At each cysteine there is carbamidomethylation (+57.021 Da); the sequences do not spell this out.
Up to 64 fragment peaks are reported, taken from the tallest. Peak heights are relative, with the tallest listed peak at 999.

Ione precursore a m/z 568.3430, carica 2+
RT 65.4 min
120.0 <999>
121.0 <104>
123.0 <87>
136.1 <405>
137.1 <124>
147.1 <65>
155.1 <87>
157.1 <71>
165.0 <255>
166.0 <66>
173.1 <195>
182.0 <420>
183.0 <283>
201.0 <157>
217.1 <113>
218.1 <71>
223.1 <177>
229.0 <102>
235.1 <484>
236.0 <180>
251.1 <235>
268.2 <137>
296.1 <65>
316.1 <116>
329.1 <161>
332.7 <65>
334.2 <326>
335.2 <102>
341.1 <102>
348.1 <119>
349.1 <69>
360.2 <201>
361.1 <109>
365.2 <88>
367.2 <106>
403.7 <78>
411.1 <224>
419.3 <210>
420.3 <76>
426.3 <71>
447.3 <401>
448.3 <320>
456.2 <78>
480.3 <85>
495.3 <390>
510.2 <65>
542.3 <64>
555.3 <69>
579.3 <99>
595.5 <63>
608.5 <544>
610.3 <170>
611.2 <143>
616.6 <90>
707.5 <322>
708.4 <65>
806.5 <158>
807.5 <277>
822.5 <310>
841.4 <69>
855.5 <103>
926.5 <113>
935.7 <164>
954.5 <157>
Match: EALDVLGAVLK[+8.0142] (confidence 99%)
Modified residues: a heavy SILAC label on K11
Molecular formula: C45[13C]6H90N10[15N]2O16
Error: -2.2 ppm
Matched intensity: 25%
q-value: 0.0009
Protein match: Small ribosomal subunit protein mS27 (MRPS27, Q92552)
Protein's organism: Homo sapiens
Neutral mass: 1134.671 Da
Order not fixed by the main ion series: E1-A2, G7-A8
Ions assigned: y1 (155.1); a2 (173.1); b2 (201.0); y2 (268.2); b3-H2O (296.1); y3 (367.2); b4-H2O (411.1); y5 (495.3); b5-H2O (510.2); y6 (608.5); y7 (707.5); y7 isotope (708.4); y8 (822.5); y9 (935.7)

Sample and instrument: Derived from Homo sapiens. Experimental condition: strain: HEK293 Flp-In T-REx; material: whole cell lysate; medium: SILAC DMEM high glucose with 10% dialyzed FBS; time: 72 h after siRNA transfection; silac mix: TRABD siRNA versus non-targeting siRNA. Proteolytic enzyme: trypsin. Instrument: Orbitrap Ascend, HCD. Low-resolution MS/MS; allow 0.5 m/z on fragment masses.